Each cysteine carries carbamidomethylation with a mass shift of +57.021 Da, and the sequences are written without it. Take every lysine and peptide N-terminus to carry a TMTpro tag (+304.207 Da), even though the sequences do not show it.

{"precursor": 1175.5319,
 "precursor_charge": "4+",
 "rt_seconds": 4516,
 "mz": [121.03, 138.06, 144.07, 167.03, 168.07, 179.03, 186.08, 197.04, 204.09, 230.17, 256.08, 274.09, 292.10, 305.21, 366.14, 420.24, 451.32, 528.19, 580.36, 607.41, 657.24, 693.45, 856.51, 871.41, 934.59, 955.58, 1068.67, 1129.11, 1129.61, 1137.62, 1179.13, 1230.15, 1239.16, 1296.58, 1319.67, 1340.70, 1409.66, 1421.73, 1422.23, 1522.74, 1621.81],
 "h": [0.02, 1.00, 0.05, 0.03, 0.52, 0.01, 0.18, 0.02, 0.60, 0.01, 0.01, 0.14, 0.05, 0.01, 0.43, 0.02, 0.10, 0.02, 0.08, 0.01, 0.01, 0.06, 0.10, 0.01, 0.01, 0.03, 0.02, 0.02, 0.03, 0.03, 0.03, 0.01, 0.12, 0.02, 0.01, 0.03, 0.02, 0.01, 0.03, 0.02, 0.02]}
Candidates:
* DNATEEEILVYLEK with an N-glycan of about 2425 Da, composition not settled - very likely
Neutral mass: 4698.098 Da
Interpreted peaks:
| m/z | ion |
|---|---|
| 138.06 | ox HexNAc fragment |
| 204.09 | ox HexNAc |
| 168.07 | ox HexNAc-2H2O |
| 366.14 | ox HexHexNAc |
| 186.08 | ox HexNAc-H2O |
| 274.09 | ox NeuAc-H2O |
| 1239.16 | Y1++ |
| 451.32 | y1+ |
| 856.51 | y4+ |
| 580.36 | y2+ |
| 693.45 | y3+ |
| 144.07 | ox HexNAc fragment |
| 292.10 | ox NeuAc |
| 1422.23 | Y3++ iso1 |
| 1137.62 | Y0++ |
| 1340.70 | Y2++ |
| 955.58 | y5+ |
| 1068.67 | y6+ |
| 528.19 | ox Hex2HexNAc |
| 420.24 | b1+ |
| 305.21 | tag ion |
| 1421.73 | Y3++ |
| 1319.67 | b9+ |
| 657.24 | ox HexHexNAcNeuAc |

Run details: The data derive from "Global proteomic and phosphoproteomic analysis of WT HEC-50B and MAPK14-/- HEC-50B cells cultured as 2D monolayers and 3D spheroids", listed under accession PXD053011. The sample under study is from Homo sapiens. Recorded for this sample: strain: HEC-50B; material: cells; time: 12 days culture; extract: phosphopeptides (Fe-NTA enrichment); mixed conditions: wild type and MAPK14 knockout, 2D monolayer and 3D spheroid; fraction: 3. Enzyme: trypsin. The instrument in this experiment was Orbitrap Exploris 480; ions were fragmented by HCD.